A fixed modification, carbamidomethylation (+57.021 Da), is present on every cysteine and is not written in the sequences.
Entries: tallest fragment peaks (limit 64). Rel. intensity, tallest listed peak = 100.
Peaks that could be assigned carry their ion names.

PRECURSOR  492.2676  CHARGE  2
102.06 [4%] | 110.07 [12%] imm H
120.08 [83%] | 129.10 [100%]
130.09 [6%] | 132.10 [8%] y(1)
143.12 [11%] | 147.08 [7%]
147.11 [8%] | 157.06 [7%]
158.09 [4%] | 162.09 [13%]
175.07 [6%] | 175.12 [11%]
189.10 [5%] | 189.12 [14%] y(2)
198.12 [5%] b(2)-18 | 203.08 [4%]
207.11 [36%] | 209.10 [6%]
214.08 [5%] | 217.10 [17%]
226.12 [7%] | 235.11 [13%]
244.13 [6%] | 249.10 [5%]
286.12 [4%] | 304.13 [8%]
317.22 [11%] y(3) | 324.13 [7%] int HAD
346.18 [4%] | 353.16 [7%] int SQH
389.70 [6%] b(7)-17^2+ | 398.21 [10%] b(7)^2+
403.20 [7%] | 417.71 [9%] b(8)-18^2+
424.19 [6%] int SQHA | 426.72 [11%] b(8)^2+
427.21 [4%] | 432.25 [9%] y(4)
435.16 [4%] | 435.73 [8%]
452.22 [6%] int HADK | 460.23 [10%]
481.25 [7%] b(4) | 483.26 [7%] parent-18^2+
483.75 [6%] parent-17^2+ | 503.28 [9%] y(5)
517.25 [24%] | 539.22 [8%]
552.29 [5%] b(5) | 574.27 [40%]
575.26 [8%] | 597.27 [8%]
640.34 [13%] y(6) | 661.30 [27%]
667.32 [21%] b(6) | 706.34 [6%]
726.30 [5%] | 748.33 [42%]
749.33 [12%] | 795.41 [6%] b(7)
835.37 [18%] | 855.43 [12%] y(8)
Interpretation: KSQHADKGL - 99%
Modifications: none
Molecular formula: C41H70N14O14
Monoisotopic mass: 982.5196 Da
Mass error: +1.1 ppm
Bond coverage: 7 of 8
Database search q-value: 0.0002
From protein: Thioredoxin-related transmembrane protein 4 (TMX4, Q9H1E5)
Location: 341-349

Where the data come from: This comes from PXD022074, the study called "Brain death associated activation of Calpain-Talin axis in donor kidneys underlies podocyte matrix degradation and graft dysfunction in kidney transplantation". The sample was sourced from Homo sapiens. Experimental condition: run type: fraction series; material: kidney cortex biopsy, pooled; fraction: gel slice 15. Protease: trypsin. Acquired on Q Exactive HF.